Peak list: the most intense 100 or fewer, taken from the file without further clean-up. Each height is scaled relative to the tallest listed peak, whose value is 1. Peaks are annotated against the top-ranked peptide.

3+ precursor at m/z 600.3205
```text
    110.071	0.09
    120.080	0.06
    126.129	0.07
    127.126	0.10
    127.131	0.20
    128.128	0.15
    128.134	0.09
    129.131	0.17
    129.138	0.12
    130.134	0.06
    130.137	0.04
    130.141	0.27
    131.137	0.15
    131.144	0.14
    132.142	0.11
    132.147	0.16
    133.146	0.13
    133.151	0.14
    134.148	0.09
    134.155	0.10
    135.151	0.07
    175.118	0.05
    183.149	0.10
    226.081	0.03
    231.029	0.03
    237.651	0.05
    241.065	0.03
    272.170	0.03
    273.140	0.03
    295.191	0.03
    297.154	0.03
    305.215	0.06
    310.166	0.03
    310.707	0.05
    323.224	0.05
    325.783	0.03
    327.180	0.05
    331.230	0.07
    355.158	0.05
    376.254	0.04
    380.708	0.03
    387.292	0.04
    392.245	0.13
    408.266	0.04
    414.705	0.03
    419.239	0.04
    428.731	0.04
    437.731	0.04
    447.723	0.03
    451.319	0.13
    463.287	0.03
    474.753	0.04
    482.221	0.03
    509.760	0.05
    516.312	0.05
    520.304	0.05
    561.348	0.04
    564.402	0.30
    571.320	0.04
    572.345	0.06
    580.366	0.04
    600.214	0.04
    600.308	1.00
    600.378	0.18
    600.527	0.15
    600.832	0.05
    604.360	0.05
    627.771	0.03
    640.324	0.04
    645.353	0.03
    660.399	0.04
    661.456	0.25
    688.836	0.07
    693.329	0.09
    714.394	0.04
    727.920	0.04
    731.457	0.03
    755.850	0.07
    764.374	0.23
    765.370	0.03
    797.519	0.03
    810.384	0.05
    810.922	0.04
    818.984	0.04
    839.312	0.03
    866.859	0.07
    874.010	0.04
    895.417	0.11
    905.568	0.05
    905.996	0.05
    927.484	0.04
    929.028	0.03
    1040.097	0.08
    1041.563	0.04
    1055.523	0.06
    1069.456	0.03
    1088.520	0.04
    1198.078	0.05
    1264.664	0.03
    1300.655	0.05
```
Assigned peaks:
  451.319 y1+ +K[+304.2071]
  564.402 y2+ +L
  661.456 y3+ +P
  331.230 y3++
  640.324 y8++
  392.245 b1+ +[+304.2071]-S
  520.304 b2+ +Q
  764.374 b4+ +ED
  895.417 b5+ +M
  305.215 cleaved tag
  126.129 tag reporter
  127.126 tag reporter
  127.131 tag reporter
  128.128 tag reporter
  128.134 tag reporter
  129.131 tag reporter
  129.138 tag reporter
  130.134 tag reporter
  130.137 tag reporter
  130.141 tag reporter
  131.137 tag reporter
  131.144 tag reporter
  132.142 tag reporter
  132.147 tag reporter
  133.146 tag reporter
  133.151 tag reporter
  134.148 tag reporter
  134.155 tag reporter
  135.151 tag reporter
  765.370 b4+ M+1
Best candidate: [+304.2071]-SQEDMNEPLK[+304.2071]
P(correct): 0.99
PTMs: a TMTpro tag on the N-terminus and a TMTpro tag on K10
Elemental formula: C64[13C]14H129N15[15N]4O26S
Calculated monoisotopic mass: 1797.9428 Da
Mass error: -1.7 ppm
Cleavages seen: 7 of 9
Source protein: CLIP-associating protein 2 (CLASP2, O75122)
Protein positions: 955-964
Protein's organism: Homo sapiens
Neutral mass: 1797.940 Da

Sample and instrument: The sample material stems from Homo sapiens. Experimental condition: run type: fraction series; material: spinal cord tissue; extract: high-pH reversed-phase peptide fraction; fraction: 49. Enzyme: trypsin. Instrument and fragmentation method: Orbitrap Astral, HCD.